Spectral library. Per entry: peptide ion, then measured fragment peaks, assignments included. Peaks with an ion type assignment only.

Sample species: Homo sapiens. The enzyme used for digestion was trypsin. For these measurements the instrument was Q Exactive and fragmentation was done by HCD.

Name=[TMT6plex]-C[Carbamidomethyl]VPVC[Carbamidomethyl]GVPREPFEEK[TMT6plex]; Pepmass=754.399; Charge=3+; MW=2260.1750
| M/Z | I(rel) | annotation |
| --- | --- | --- |
| 230.170 | 79 | intact tag |
| 317.128 | 6 | int(VC[Carbamidomethyl]G) |
| 357.158 | 5 | int(PVC[Carbamidomethyl]) |
| 362.206 | 35 | a1+ |
| 376.275 | 30 | y1+ |
| 390.201 | 100 | b1+ |
| 414.181 | 7 | int(PVC[Carbamidomethyl]G) |
| 461.274 | 35 | a2+ |
| 489.269 | 67 | b2+ |
| 505.319 | 23 | y2+ |
| 513.250 | 7 | int(PVC[Carbamidomethyl]GV) |
| 627.836 | 11 | b9++ |
| 630.842 | 9 | y8++ |
| 634.360 | 12 | y3+ |
| 685.391 | 17 | b4+ |
| 692.357 | 7 | b10++ |
| 708.888 | 8 | y10++ |
| 748.728 | 5 | precursor-NH3+++ |
| 781.431 | 6 | y4+ |
| 788.901 | 5 | y11++ |
| 838.439 | 6 | y12++ |
| 845.426 | 7 | b5+ |
| 878.483 | 37 | y5+ |
| 878.941 | 6 | b13++ |
| 886.964 | 75 | y13++ |
| 902.443 | 24 | b6+ |
| 936.496 | 15 | y14++ |
| 973.515 | 9 | a7+ |
| 989.514 | 6 | y6-H2O+ |
| 1001.512 | 18 | b7+ |
| 1007.525 | 10 | y6+ |
| 1243.650 | 14 | y8-NH3+ |
| 1260.669 | 6 | y8+ |
| 1772.924 | 4 | y13+ |
| 1773.916 | 7 | y13+ isotope |
ID confidence: secure, 99%

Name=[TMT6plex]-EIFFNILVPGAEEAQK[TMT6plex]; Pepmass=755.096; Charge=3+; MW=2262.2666
| M/Z | I(rel) | annotation |
| --- | --- | --- |
| 120.081 | 16 | F immonium |
| 155.081 | 11 | int(PG) |
| 201.088 | 2 | int(AE) |
| 226.119 | 11 | int(PGA) |
| 230.170 | 19 | intact tag |
| 258.108 | 2 | int(GAE) |
| 259.092 | 2 | int(EE) |
| 262.119 | 9 | int(FN) |
| 330.130 | 2 | int(AEE) |
| 331.218 | 3 | a1+ |
| 355.161 | 11 | int(PGAE) |
| 359.213 | 12 | b1+ |
| 376.276 | 22 | y1+ |
| 444.302 | 4 | a2+ |
| 472.297 | 18 | b2+ |
| 484.203 | 6 | int(PGAEE) |
| 487.307 | 5 | y2-NH3+ |
| 504.334 | 18 | y2+ |
| 520.782 | 2 | y8-H2O++ |
| 529.787 | 14 | y8++ |
| 555.240 | 2 | int(PGAEEA) |
| 575.372 | 23 | y3+ |
| 591.371 | 4 | a3+ |
| 619.365 | 41 | b3+ |
| 686.404 | 2 | y4-H2O+ |
| 704.414 | 14 | y4+ |
| 738.438 | 3 | a4+ |
| 766.434 | 30 | b4+ |
| 816.429 | 2 | y5-NH3+ |
| 833.457 | 9 | y5+ |
| 852.484 | 6 | a5+ |
| 880.477 | 100 | b5+ |
| 904.497 | 5 | y6+ |
| 961.516 | 10 | y7+ |
| 965.567 | 6 | a6+ |
| 993.561 | 39 | b6+ |
| 1040.557 | 2 | y8-H2O+ |
| 1041.544 | 2 | y8-NH3+ |
| 1058.568 | 55 | y8+ |
| 1106.645 | 17 | b7+ |
| 1157.635 | 2 | y9+ |
| 1205.716 | 3 | b8+ |
ID confidence: secure, 99%

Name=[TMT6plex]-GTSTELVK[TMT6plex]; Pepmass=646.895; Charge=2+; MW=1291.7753
| M/Z | I(rel) | annotation |
| --- | --- | --- |
| 230.170 | 100 | intact tag |
| 287.192 | 5 | b1+ |
| 360.245 | 4 | a2+ |
| 376.276 | 68 | y1+ |
| 388.240 | 9 | b2+ |
| 475.273 | 9 | b3+ |
| 475.344 | 26 | y2+ |
| 588.429 | 12 | y3+ |
| 637.891 | 9 | precursor-H2O++ |
| 677.364 | 13 | a5+ |
| 705.362 | 42 | b5+ |
| 717.470 | 5 | y4+ |
| 790.451 | 5 | a6+ |
| 818.450 | 30 | b6+ |
| 818.514 | 6 | y5+ |
| 889.523 | 3 | a7+ |
| 905.552 | 5 | y6+ |
| 917.514 | 23 | b7+ |
ID confidence: secure, 99%

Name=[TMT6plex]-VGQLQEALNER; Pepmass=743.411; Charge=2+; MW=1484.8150
| M/Z | I(rel) | annotation |
| --- | --- | --- |
| 158.092 | 8 | y1-NH3+ |
| 175.119 | 50 | y1+ |
| 186.087 | 7 | int(GQ) |
| 230.170 | 100 | intact tag |
| 242.150 | 4 | int(QL) |
| 299.171 | 4 | int(GQL) |
| 301.244 | 23 | a1+ |
| 329.239 | 27 | b1+ |
| 386.260 | 4 | b2+ |
| 401.178 | 9 | y3-NH3+ |
| 418.203 | 3 | y3+ |
| 486.324 | 8 | a3+ |
| 514.319 | 34 | b3+ |
| 599.408 | 4 | a4+ |
| 602.326 | 25 | y5+ |
| 627.402 | 21 | b4+ |
| 731.368 | 9 | y6+ |
| 734.408 | 4 | precursor-H2O++ |
| 734.900 | 10 | precursor-NH3++ |
| 755.462 | 17 | b5+ |
| 842.401 | 4 | y7-NH3+ |
| 856.506 | 8 | a6+ |
| 859.427 | 4 | y7+ |
| 884.503 | 27 | b6+ |
| 955.543 | 26 | b7+ |
| 972.511 | 13 | y8+ |
| 1068.620 | 4 | b8+ |
| 1157.590 | 44 | y10+ |
ID confidence: secure, 99%

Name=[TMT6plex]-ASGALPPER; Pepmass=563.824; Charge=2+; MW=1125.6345
| M/Z | I(rel) | annotation |
| --- | --- | --- |
| 158.093 | 10 | y1-NH3+ |
| 175.119 | 82 | y1+ |
| 230.170 | 100 | intact tag |
| 273.212 | 17 | a1+ |
| 301.208 | 21 | b1+ |
| 324.156 | 9 | int(PPE) |
| 384.188 | 11 | y3-NH3+ |
| 388.240 | 4 | b2+ |
| 445.262 | 10 | b3+ |
| 481.242 | 35 | y4-NH3+ |
| 488.304 | 14 | a4+ |
| 498.267 | 24 | y4+ |
| 516.299 | 71 | b4+ |
| 601.388 | 23 | a5+ |
| 629.383 | 55 | b5+ |
| 682.392 | 3 | y6+ |
| 739.409 | 8 | y7+ |
| 826.440 | 16 | y8+ |
ID confidence: secure, 99%

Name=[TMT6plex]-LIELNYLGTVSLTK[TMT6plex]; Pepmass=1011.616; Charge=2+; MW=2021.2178
| M/Z | I(rel) | annotation |
| --- | --- | --- |
| 136.076 | 5 | Y immonium |
| 228.134 | 3 | int(LN) |
| 230.170 | 100 | intact tag |
| 243.134 | 2 | int(IE) |
| 250.119 | 1 | int(NY-CO) |
| 278.114 | 2 | int(NY) |
| 315.260 | 36 | a1+ |
| 343.255 | 76 | b1+ |
| 357.178 | 3 | int(ELN) |
| 376.276 | 34 | y1+ |
| 391.197 | 4 | int(LNY) |
| 428.344 | 10 | a2+ |
| 456.339 | 37 | b2+ |
| 459.311 | 1 | y2-H2O+ |
| 477.324 | 33 | y2+ |
| 557.387 | 18 | a3+ |
| 585.381 | 82 | b3+ |
| 590.408 | 19 | y3+ |
| 670.470 | 5 | a4+ |
| 677.440 | 37 | y4+ |
| 698.465 | 30 | b4+ |
| 776.506 | 10 | y5+ |
| 784.511 | 6 | a5+ |
| 812.509 | 58 | b5+ |
| 877.557 | 8 | y6+ |
| 916.563 | 3 | y7-H2O+ |
| 934.578 | 31 | y7+ |
| 947.576 | 13 | a6+ |
| 975.573 | 35 | b6+ |
| 1002.612 | 4 | precursor-H2O++ |
| 1029.652 | 3 | y8-H2O+ |
| 1047.661 | 17 | y8+ |
| 1060.656 | 1 | a7+ |
| 1071.631 | 1 | b7-NH3+ |
| 1088.656 | 17 | b7+ |
| 1145.680 | 8 | b8+ |
| 1210.724 | 13 | y9+ |
| 1218.729 | 2 | a9+ |
| 1228.714 | 4 | b9-H2O+ |
| 1246.725 | 8 | b9+ |
| 1324.769 | 11 | y10+ |
| 1327.786 | 2 | b10-H2O+ |
| 1345.795 | 3 | b10+ |
| 1414.819 | 2 | b11-H2O+ |
| 1432.832 | 5 | b11+ |
| 1437.855 | 6 | y11+ |
| 1566.906 | 6 | y12+ |
| 1679.981 | 5 | y13+ |
ID confidence: secure, 99%